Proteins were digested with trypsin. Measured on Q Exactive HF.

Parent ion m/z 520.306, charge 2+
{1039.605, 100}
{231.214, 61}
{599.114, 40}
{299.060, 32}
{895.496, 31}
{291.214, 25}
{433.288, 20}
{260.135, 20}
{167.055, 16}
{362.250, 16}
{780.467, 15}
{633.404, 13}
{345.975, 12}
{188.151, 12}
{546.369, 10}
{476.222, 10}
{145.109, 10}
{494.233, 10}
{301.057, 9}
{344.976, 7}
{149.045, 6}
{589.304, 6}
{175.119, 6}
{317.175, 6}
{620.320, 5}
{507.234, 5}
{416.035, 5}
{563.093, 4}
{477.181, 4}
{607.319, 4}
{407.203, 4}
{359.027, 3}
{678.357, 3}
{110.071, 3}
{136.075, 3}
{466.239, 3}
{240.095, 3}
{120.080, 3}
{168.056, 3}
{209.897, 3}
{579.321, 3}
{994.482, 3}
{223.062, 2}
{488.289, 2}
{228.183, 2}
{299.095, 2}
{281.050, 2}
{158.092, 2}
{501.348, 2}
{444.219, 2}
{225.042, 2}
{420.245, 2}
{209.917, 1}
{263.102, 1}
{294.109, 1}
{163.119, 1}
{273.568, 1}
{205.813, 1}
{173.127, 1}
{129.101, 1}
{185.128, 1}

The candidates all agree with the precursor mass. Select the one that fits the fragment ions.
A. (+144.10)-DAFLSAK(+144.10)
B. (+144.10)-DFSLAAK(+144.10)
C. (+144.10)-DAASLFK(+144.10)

Option: B; peptide: (+144.10)-DFSLAAK(+144.10). b and y ions matched: 5 for A, 11 for B and 3 for C.

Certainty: 99%
Peaks accounted for:
mz,ion
120.080,imm. F
145.109,cleaved tag
260.135,b1+
291.214,y1+
362.250,y2+
407.203,b2+
433.288,y3+
466.239,a3+
476.222,b3-H2O+
494.233,b3+
546.369,y4+
579.321,a4+
589.304,b4-H2O+
607.319,b4+
633.404,y5+
678.357,b5+
780.467,y6+
1039.605,precursor+